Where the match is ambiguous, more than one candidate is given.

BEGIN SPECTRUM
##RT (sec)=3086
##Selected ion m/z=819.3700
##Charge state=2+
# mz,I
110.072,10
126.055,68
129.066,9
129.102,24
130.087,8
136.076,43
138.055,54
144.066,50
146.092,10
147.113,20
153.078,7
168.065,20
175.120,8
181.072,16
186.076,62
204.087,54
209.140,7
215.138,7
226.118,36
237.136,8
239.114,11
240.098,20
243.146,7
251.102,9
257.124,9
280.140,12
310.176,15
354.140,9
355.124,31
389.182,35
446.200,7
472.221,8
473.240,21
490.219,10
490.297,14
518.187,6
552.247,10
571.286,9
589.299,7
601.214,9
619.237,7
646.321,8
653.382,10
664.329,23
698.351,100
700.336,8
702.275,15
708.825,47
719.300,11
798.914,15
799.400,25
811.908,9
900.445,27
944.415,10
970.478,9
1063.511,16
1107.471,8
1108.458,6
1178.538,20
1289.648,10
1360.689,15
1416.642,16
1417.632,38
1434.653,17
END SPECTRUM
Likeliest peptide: QQDYTTPQYYK plus O-linked sugar of composition HexNAc1 (+203.079 Da), site not determined
Chance of being right: 0.90
Measured neutral mass: 1636.725 Da
Peak labels: 129.102 [y1-H2O+], 130.087 [y1-NH3+], 136.076 [immonium Y], 138.055 [oxonium HexNAc fragment], 144.066 [oxonium HexNAc fragment], 147.113 [y1+], 168.065 [oxonium HexNAc-2H2O], 186.076 [oxonium HexNAc-H2O], 204.087 [oxonium HexNAc], 226.118 [PQ internal], 239.114 [b2-H2O+], 240.098 [b2-NH3+], 257.124 [b2+], 310.176 [y2+], 354.140 [b3-H2O+], 355.124 [b3-NH3+], 389.182 [PQY internal], 473.240 [y3+], 518.187 [b4-NH3+], 552.247 [PQYY internal], 619.237 [b5-NH3+], 698.351 [y5+], 719.300 [b6-H2O+], 799.400 [y6+], 900.445 [y7+], 944.415 [b8-H2O+], 1063.511 [y8+], 1107.471 [b9-H2O+], 1108.458 [b9-NH3+], 1178.538 [y9+], 1434.653 [Y0+]

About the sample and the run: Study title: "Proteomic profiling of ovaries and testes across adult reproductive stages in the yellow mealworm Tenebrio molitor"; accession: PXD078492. Species sampled: Tenebrio molitor. Conditions of this sample: material: ovary; time: 1 days post-eclosion. Digestion enzyme: trypsin. The instrument was Q Exactive HF, and the fragmentation method was HCD.